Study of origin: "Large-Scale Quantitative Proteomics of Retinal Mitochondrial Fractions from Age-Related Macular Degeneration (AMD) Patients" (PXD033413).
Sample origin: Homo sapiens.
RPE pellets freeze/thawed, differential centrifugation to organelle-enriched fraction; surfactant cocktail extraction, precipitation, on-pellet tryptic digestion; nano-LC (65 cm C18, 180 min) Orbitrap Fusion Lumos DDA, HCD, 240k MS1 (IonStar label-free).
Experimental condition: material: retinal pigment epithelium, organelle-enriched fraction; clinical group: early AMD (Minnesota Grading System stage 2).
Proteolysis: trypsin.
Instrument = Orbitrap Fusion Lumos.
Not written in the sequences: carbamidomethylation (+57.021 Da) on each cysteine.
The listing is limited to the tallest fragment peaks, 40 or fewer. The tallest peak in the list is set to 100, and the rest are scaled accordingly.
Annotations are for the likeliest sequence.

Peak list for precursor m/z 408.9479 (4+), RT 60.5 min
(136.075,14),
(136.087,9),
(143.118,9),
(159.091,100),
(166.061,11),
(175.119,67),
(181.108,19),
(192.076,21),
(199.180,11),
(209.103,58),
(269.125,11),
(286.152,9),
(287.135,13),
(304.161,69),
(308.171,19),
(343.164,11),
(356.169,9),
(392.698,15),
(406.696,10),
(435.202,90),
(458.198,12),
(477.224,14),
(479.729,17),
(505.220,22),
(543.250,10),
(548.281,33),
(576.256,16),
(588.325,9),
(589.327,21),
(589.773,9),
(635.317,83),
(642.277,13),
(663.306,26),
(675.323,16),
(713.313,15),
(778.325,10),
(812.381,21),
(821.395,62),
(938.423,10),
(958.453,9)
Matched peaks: y1 175.119, y2 304.161, y3 435.202, y4 548.281, y5 635.317, y6 821.395, y7 958.453, y7++ 479.729, y9++ 589.773, y10++ 663.306, b3 308.171, b6 675.323, b7 812.381, b7++ 406.696, b9++ 543.250, y2-H2O 286.152, y2-NH3 287.135, a2 143.118, AH-CO internal 181.108, AH internal 209.103, AHF internal 356.169, HFGY internal 505.220, immonium Y 136.075, immonium W 159.091
Likeliest peptide: VAHFGYHWSLMER (confidence 99%)
Molecular formula: C76H105N21O18S; Calculated monoisotopic mass: 1631.7667 Da; Mass error: -2.6 ppm; Intensity explained: 79%; Cleavages seen: 9 of 12; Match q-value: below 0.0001; Source protein: NADH dehydrogenase [ubiquinone] 1 alpha subcomplex subunit 1 (NDUFA1, O15239); Location: 38-50; Observed mass: 1631.762 Da; Stretches of unproven order: V1-H3, G5-Y6